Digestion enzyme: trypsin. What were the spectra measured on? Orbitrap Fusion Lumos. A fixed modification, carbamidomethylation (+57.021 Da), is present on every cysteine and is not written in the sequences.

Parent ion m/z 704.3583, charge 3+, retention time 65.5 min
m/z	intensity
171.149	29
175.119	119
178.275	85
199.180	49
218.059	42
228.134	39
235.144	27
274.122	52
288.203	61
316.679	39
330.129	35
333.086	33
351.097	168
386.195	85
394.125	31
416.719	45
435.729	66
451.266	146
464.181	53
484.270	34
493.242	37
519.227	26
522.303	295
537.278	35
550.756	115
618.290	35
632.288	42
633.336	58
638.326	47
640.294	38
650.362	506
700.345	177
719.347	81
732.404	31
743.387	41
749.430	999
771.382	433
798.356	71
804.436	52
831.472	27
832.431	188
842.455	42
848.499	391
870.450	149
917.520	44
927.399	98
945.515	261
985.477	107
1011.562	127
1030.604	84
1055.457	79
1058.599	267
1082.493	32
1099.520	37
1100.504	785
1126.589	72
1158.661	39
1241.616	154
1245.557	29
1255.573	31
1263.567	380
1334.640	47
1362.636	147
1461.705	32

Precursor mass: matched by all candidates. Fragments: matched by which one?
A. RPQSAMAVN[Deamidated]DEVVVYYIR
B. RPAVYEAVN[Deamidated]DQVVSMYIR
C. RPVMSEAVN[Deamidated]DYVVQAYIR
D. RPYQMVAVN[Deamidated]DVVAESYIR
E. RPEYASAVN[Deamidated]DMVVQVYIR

Result: C, RPVMSEAVN[Deamidated]DYVVQAYIR. How many b and y ions match? 3 for A, 3 for B, 24 for C, 4 for D and 3 for E.

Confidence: secure, 99%
Assignments:
* 749.430 = y6
* 1100.504 = b10
* 650.362 = y5
* 771.382 = b7
* 848.499 = y7
* 1263.567 = b11
* 522.303 = y4
* 700.345 = b6
* 1241.616 = y10
* 870.450 = b8
* 1362.636 = b12
* 451.266 = y3
* 1011.562 = y8
* 175.119 = y1
* 550.756 = b10 2+
* 985.477 = b9
* 386.195 = b7 2+
* 1126.589 = y9
* 435.729 = b8 2+
* 288.203 = y2
* 633.336 = y5-NH3
* 1334.640 = a12
* 632.288 = b11 2+
* 842.455 = a8
* 743.387 = a7
* 228.134 = int. VQ
* 493.242 = b9 2+
* 330.129 = int. VN[Deamidated]D
* 484.270 = b4
* 1461.705 = b13
* 1082.493 = b10-H2O
* 394.125 = int. N[Deamidated]DY
* 732.404 = y6-NH3
* 1245.557 = b11-H2O
* 831.472 = y7-NH3